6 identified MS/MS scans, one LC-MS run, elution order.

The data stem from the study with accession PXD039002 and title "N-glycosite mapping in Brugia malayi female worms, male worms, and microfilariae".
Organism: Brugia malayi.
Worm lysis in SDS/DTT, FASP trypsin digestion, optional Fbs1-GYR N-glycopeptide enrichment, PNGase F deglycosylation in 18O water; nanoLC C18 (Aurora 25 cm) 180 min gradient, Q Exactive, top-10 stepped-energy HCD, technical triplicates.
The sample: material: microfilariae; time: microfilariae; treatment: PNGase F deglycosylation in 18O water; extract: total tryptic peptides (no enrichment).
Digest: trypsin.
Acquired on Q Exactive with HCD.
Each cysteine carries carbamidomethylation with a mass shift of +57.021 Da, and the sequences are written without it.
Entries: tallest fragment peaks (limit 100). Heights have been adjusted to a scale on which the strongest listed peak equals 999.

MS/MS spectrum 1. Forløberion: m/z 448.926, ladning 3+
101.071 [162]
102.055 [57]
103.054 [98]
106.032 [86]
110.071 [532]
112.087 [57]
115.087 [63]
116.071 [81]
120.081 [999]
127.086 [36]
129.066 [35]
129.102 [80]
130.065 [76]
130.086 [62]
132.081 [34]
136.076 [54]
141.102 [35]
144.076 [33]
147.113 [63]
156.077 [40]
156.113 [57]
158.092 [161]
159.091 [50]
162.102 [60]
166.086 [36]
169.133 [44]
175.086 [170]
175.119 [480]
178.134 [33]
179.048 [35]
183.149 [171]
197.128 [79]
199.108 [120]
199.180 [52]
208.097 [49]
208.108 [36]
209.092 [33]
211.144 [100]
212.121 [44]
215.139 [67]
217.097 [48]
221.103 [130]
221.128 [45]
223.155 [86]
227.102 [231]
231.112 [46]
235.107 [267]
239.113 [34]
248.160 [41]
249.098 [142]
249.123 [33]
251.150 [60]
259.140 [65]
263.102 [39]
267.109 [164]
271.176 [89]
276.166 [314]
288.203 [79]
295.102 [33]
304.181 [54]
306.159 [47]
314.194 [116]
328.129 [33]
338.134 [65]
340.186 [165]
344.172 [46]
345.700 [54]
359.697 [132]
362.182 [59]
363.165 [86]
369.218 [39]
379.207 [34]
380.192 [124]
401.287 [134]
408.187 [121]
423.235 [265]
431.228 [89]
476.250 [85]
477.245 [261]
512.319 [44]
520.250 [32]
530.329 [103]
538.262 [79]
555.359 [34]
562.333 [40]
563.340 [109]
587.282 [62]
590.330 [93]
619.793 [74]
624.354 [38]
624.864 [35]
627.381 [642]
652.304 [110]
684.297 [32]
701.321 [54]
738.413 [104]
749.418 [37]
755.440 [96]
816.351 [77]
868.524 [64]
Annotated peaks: y1 +R (175.12), y2 +L (288.20), y3 +I (401.29), y4 +E (530.33), y5 +P (627.38), y5++ (314.19), y6 +Q (755.44), y7 +I (868.52), y10++ +LEH (624.35), b2 +PL (211.14), b3 +E (340.19), b4 +H (477.25), b5 +I (590.33), b6++ +Q (359.70), y1-NH3 (158.09), y2-NH3 (271.18), y4-H2O (512.32), y6-NH3 (738.41), y6-H2O++ (369.22), a2 (183.15), a5 (562.33), int. LEH-H2O (362.18), int. HIQ (379.21), int. LEH (380.19), imm. Q (101.07), imm. E (102.06), imm. H (110.07), imm. R-NH3 (112.09)
Peptide call: PLEHIQPEILR
Confidence: 99%
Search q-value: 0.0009; Protein's organism: Brugia malayi

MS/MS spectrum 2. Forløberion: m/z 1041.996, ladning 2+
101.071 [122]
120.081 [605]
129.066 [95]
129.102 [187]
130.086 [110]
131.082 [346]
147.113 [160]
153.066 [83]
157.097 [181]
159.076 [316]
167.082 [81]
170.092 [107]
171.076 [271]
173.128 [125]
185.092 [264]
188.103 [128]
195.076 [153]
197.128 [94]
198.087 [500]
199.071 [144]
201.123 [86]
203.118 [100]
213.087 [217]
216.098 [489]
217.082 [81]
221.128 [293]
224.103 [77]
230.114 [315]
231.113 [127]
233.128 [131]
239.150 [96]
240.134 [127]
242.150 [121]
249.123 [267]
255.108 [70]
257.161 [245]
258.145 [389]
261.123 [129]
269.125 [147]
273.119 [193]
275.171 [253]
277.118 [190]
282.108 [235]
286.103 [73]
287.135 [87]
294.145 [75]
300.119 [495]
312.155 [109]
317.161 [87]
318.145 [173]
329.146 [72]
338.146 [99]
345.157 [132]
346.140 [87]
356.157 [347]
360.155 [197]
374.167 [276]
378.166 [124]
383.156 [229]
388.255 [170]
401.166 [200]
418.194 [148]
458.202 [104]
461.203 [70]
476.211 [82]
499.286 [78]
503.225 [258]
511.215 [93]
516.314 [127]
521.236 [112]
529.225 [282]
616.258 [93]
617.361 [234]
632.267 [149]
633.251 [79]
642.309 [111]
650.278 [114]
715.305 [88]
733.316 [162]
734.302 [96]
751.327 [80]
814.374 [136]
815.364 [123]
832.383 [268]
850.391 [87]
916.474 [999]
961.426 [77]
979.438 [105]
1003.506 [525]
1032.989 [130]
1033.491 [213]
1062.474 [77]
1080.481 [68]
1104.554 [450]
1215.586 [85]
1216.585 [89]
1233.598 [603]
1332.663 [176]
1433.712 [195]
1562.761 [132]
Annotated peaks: y1 +K (147.11), y2 +Q (275.17), y3 +I (388.26), y4 +Q (516.31), y5 +T (617.36), y8 +PSD (916.47), y9 +S (1003.51), y10 +T (1104.55), y11 +E (1233.60), y12 +V (1332.66), y13 +T (1433.71), y14 +E (1562.76), b2 +SA (159.08), b3 +N (273.12), b4 +T (374.17), b5 +F (521.24), b6 +E (650.28), b7 +T (751.33), b8 +V (850.39), b9 +E (979.44), b10 +T (1080.48), y1-H2O (129.10), y1-NH3 (130.09), y2-H2O (257.16), y2-NH3 (258.15), y4-NH3 (499.29), y11-H2O (1215.59), b3-H2O (255.11), b4-H2O (356.16), b5-H2O (503.23), b6-H2O (632.27), b6-NH3 (633.25), b7-H2O (733.32), b7-NH3 (734.30), b8-H2O (832.38), b9-H2O (961.43), b10-H2O (1062.47), a2 (131.08), precursor-H2O++ (1032.99), precursor-NH3++ (1033.49), int. SP-CO (157.10), int. SP-H2O (167.08), int. TV-CO (173.13), int. SP (185.09), int. NT-CO (188.10), int. NT-H2O (198.09), int. DT-H2O (199.07), int. TV (201.12), int. NT (216.10), int. DT (217.08), int. TF-CO (221.13), int. TQ (230.11), int. TF-H2O (231.11), int. QI (242.15), int. TF (249.12), int. ANT-H2O (269.13), int. FE (277.12), int. PSD-H2O (282.11), int. ANT (287.14), int. PSD (300.12), int. TFE-H2O (360.16), int. TFE (378.17), int. PSDT (401.17), int. PSDTQ (529.23), int. PSDTQI (642.31), imm. Q (101.07), imm. F (120.08), y11-H2O isotope (1216.59)
Peptide call: SANTFETVETSPSDTQIQK
Confidence: 99%
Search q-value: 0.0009; Protein's organism: Brugia malayi; Cleavage: one end was not made by the enzyme

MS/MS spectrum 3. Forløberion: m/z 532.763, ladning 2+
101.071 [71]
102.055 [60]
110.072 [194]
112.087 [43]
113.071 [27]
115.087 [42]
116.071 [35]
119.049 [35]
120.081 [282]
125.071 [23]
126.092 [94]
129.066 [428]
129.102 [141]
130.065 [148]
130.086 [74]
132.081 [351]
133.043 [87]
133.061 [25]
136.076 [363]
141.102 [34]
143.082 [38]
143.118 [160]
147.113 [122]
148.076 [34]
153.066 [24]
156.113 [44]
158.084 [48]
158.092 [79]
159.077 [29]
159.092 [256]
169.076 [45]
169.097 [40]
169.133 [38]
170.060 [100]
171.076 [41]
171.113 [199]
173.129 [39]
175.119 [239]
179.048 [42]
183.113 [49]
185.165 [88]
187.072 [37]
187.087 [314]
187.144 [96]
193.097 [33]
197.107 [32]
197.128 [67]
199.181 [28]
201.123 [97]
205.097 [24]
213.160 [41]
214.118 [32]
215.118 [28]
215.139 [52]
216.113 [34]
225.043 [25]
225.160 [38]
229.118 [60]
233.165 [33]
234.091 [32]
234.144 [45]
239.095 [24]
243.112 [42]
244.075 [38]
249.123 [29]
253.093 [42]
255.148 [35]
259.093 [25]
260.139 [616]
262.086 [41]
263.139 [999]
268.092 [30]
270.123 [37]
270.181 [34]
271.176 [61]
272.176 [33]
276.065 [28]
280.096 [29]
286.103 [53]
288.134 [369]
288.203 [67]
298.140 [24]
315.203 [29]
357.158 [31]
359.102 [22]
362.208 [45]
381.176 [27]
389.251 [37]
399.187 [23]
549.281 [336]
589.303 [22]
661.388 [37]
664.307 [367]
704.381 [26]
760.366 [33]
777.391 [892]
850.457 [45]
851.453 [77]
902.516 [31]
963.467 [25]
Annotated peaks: y1 +R (175.12), y2 +L (288.20), y3 +T (389.25), y4 +C (549.28), y5 +D (664.31), y6 +L (777.39), y7 +W (963.47), b2 +TW (288.13), y1-NH3 (158.09), y2-NH3 (271.18), y6-NH3 (760.37), b2-H2O (270.12), a2 (260.14), imm. R-NH3 (112.09), imm. C(cam) (133.04), imm. W (159.09)
Peptide call: TWLDCTLR
Confidence: 99%
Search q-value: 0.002; Protein's organism: Brugia malayi; Cleavage: one end was not made by the enzyme

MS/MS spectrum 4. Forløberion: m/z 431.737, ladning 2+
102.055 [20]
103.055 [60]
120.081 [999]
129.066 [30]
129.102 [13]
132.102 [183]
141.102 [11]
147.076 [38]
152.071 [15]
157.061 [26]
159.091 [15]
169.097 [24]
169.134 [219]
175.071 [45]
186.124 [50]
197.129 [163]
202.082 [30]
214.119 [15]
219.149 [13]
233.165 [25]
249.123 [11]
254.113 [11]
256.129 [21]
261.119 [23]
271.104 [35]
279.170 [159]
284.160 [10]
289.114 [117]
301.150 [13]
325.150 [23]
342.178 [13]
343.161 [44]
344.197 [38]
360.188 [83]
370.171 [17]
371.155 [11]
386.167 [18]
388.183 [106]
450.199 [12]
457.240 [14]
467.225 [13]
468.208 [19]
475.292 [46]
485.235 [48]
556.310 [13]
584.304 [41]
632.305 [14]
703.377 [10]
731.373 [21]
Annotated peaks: y1 +I (132.10), y2 +F (279.17), y4 +PV (475.29), b2 +SS (175.07), b3 +N (289.11), b4 +V (388.18), b5 +P (485.24), b6 +V (584.30), b7 +F (731.37), b2-H2O (157.06), b3-H2O (271.10), b4-H2O (370.17), b4-NH3 (371.16), b5-H2O (467.23), b5-NH3 (468.21), a2 (147.08), a3 (261.12), a4 (360.19), a5 (457.24), a6 (556.31), a7 (703.38), int. VP-CO (169.13), int. NV-CO (186.12), int. VP (197.13), int. SN (202.08), int. NV (214.12), int. SNV (301.15), int. PVF (344.20), imm. F (120.08)
Peptide call: SSNVPVFI
Confidence: 99%
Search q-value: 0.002; Cleavage: one end was not made by the enzyme

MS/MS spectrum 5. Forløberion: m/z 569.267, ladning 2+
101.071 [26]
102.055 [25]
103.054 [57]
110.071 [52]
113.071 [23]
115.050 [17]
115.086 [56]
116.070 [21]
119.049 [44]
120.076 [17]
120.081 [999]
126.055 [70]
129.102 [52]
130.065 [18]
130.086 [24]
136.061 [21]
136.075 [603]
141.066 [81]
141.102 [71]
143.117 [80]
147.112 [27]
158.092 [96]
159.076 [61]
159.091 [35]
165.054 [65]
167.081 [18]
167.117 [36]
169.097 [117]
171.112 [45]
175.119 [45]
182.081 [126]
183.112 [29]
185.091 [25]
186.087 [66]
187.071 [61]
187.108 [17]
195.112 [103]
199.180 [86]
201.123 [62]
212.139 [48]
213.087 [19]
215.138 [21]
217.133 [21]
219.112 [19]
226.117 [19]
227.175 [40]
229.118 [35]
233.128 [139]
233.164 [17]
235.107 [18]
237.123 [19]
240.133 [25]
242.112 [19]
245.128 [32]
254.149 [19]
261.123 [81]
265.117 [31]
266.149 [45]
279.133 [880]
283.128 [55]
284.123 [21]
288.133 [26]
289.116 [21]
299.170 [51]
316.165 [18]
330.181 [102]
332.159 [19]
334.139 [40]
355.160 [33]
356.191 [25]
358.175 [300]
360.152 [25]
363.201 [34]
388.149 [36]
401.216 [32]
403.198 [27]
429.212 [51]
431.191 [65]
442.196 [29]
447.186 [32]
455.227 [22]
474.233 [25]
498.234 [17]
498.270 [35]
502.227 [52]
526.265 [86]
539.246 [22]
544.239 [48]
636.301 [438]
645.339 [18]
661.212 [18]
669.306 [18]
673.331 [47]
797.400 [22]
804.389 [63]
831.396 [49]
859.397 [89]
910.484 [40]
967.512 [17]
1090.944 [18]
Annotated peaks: y1 +Y (182.08), y2 +P (279.13), y3 +Y (442.20), y4 +P (539.25), y5 +P (636.30), y7 +PA (804.39), b2 +AD (187.07), b3 +F (334.14), b4 +P (431.19), b5 +A (502.23), b8 +PPY (859.40), y2-H2O (261.12), a2 (159.08), a4 (403.20), a5 (474.23), a8 (831.40), int. PA-CO (141.10), int. PP-CO (167.12), int. PA (169.10), int. PP (195.11), int. FP-CO (217.13), int. FP (245.13), int. PAP (266.15), int. FPA (316.17), int. PPY (358.18), int. DFP (360.15), int. PAPP (363.20), int. APPY (429.21), int. PPYP (455.23), int. PAPPY (526.27), imm. F (120.08), imm. Y (136.08)
Peptide call: ADFPAPPYPY
Confidence: 99%
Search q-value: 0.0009; Protein's organism: Brugia malayi; Cleavage: one end was not made by the enzyme

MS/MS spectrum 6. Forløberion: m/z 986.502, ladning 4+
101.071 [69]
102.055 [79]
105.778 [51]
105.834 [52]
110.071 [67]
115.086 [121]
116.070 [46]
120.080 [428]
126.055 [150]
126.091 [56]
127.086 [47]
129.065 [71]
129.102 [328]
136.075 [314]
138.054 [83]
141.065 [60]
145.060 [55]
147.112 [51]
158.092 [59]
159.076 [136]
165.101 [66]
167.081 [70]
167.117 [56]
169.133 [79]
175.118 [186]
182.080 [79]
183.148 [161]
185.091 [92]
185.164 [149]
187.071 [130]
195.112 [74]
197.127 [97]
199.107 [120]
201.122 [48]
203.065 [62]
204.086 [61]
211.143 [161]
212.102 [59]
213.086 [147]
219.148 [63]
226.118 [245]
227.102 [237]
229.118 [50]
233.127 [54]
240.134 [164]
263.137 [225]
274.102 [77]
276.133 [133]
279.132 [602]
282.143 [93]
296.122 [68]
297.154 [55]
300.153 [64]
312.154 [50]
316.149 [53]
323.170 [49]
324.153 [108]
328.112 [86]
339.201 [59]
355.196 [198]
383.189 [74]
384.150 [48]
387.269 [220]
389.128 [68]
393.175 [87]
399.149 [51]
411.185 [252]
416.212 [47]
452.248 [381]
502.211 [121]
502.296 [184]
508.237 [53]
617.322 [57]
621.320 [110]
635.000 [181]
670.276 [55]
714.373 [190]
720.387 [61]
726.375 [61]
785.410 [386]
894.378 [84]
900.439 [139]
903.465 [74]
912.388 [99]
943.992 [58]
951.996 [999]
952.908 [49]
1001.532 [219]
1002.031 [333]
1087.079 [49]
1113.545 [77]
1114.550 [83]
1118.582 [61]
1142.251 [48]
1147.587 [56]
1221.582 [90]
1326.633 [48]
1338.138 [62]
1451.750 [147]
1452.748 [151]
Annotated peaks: y1 +R (175.12), y3 +VI (387.27), y4 +D (502.30), y5 +D (617.32), y6 +P (714.37), y7 +A (785.41), y8 +D (900.44), y10 +NV (1113.55), y13 +PQI (1451.75), y13++ (726.38), y16++ +PEK (903.47), y17++ +P (952.00), y17+++ (635.00), y18++ +V (1001.53), b2 +GE (187.07), b3 +I (300.15), b5 +DS (502.21), b9 (912.39), y1-NH3 (158.09), b3-H2O (282.14), b9-H2O (894.38), a2 (159.08), int. TGD (274.10), int. IDS (316.15), int. PPE (324.15), int. PDD (328.11), int. PQI (339.20), int. PEK (355.20), int. VDAP (383.19), int. DAPD (399.15), int. PPSE (411.19), int. PPEK (452.25), int. PPSEP (508.24), int. PPSEPI (621.32), imm. Q (101.07), imm. E (102.06), imm. F (120.08), y18++ isotope (1002.03), y10 isotope (1114.55), y13 isotope (1452.75)
Peptide call: GEIDSPPSEPIVFQTGDGIVPPEKPQINVDAPDDVIR via the M+2 peak
Confidence: 90%
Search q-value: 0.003; Protein's organism: Brugia malayi